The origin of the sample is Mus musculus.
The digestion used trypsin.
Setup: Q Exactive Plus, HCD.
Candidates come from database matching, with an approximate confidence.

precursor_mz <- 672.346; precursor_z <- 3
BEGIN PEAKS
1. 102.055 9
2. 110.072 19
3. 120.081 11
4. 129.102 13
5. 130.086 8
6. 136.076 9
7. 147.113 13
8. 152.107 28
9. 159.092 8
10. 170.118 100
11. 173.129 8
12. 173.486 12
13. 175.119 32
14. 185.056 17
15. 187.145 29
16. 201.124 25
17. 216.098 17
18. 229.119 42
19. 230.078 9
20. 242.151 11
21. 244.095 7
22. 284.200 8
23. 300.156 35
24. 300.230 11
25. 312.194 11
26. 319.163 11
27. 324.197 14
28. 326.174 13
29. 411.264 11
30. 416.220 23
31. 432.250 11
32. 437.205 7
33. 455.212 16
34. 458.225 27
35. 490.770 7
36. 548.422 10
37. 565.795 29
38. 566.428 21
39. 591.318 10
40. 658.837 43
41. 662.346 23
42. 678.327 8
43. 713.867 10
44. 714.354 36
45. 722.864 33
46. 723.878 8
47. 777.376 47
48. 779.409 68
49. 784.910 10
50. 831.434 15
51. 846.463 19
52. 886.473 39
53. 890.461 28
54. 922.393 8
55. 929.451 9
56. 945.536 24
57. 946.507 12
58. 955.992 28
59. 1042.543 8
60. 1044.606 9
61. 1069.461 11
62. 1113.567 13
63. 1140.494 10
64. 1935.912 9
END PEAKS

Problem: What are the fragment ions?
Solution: 175.119 [y1+ +R]; 831.434 [y6+]; 416.220 [y6++]; 565.795 [y9++ +AID]; 658.837 [y10++ +W]; 722.864 [y11++ +Q]; 779.409 [y12++ +L]; 886.473 [y13++ +K(+86.04)]; 591.318 [y13+++]; 244.095 [b2+ +NE]; 458.225 [b3+ +K(+86.04)]; 714.354 [y11-NH3++]; 216.098 [a2+]; 300.156 [internal-AID]; 102.055 [imm E]; 159.092 [imm W]

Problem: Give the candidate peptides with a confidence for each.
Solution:
1) NEK(+86.04)LQWAIDEEELRR | 90%